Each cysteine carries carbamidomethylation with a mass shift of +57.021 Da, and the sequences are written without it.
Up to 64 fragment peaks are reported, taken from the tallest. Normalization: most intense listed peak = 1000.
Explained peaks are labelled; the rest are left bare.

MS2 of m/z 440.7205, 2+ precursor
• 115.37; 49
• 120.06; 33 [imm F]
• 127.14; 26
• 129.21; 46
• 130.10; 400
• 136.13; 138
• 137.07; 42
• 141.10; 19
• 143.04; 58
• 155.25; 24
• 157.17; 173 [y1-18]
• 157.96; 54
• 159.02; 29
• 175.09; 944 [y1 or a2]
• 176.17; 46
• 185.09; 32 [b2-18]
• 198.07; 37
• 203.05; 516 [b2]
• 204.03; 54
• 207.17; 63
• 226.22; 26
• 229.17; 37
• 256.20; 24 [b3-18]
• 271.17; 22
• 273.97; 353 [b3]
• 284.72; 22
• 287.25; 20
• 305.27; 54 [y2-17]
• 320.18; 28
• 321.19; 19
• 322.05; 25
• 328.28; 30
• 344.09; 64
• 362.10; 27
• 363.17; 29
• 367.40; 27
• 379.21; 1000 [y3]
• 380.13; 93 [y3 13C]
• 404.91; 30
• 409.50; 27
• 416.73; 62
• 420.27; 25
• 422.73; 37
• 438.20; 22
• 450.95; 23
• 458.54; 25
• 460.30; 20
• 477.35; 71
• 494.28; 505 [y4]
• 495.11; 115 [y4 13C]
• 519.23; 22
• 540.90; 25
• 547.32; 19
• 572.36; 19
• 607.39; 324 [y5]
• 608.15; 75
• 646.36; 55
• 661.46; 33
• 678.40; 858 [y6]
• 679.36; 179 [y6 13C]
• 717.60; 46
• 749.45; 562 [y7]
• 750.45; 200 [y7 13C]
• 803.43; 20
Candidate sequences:
* MAALDGFR 99%
Monoisotopic mass: 879.4273 Da
Error: -0.9 ppm
Measured neutral mass: 879.426 Da

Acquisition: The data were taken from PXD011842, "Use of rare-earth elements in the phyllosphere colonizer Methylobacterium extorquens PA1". The analysed material came from Methylorubrum extorquens PA1. Experimental condition: strain: PA1; material: bacterial cells. Protease used: trypsin. Acquisition details: instrument Orbitrap Fusion, fragmentation HCD. Expect fragment mass errors of up to 0.5 m/z.